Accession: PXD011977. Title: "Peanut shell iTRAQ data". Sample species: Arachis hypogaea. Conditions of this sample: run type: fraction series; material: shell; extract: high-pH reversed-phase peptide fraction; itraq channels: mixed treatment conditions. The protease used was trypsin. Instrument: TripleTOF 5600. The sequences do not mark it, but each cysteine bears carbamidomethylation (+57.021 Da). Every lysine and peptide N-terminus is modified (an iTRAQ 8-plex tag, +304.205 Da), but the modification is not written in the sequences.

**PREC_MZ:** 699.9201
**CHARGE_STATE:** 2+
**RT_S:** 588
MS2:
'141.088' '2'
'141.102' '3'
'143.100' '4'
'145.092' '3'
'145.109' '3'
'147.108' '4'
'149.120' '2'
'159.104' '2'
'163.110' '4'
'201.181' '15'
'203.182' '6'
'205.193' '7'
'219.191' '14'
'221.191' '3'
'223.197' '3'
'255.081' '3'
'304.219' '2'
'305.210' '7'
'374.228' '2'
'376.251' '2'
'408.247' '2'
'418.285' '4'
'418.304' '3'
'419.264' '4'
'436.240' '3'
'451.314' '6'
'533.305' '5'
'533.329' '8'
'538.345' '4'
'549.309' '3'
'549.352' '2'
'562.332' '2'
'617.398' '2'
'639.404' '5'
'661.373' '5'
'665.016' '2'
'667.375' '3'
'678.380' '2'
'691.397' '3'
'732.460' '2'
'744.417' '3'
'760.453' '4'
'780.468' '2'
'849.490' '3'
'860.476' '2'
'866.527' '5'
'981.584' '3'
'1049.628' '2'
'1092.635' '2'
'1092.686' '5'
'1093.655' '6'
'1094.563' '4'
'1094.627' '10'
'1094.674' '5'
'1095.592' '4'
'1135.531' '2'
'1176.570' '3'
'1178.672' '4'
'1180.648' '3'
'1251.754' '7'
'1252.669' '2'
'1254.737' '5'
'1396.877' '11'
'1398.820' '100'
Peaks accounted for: {"451.314": "y1", "538.345": "y2", "639.404": "y3", "866.527": "y5", "418.304": "b1", "533.329": "b2", "661.373": "b3", "760.453": "b4", "849.490": "y5-17", "732.460": "a4"}
Suggested sequence: LDQVTSK
Chance of being right: 90%
Explained intensity: 13%
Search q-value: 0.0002
Observed mass: 1397.826 Da
Residues whose order the peaks leave open: none